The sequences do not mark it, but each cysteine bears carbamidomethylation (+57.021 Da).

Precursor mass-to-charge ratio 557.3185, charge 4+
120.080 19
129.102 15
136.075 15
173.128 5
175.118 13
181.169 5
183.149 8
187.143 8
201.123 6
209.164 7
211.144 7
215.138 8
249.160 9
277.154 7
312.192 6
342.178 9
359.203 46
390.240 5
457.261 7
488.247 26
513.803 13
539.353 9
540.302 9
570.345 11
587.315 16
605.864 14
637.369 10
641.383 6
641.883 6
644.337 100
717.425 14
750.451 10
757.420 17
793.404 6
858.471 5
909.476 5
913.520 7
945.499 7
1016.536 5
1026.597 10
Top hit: KKPDPAIYLLAASTLGVEPSR
Assignment confidence: near certain
Competing matches: none found
Modified residues: none
Molecular formula: C101H168N26O30
Share of listed intensity explained: 79%
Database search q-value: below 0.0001
Protein's organism: Pisum sativum
Measured neutral mass: 2225.245 Da
Order not fixed by the main ion series: P3-A6, P19-S20
Peak identities: 129.102 = b2++ | 136.075 = immonium Y | 175.118 = y1 | 187.143 = int TL-CO | 215.138 = int TL | 249.160 = int IY-CO | 277.154 = int IY | 342.178 = y3-NH3 | 359.203 = y3 | 390.240 = int IYL | 457.261 = b8++ | 488.247 = y4 | 513.803 = b9++ | 570.345 = b10++ | 587.315 = y5 | 605.864 = b11++ | 637.369 = b6 | 641.383 = b12++ | 641.883 = b12++ isotope | 644.337 = y6 | 750.451 = b7 | 757.420 = y7 | 858.471 = y8 | 913.520 = b8 | 945.499 = y9 | 1016.536 = y10 | 1026.597 = b9

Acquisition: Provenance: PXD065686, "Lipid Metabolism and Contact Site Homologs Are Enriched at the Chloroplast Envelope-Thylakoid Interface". The material is from Lathyrus oleraceus. Sample conditions: material: chloroplast membrane fraction; extract: sucrose gradient membrane fraction, in-gel tryptic digest. The proteins were cleaved with trypsin. The experiment used Orbitrap Eclipse as its mass spectrometer.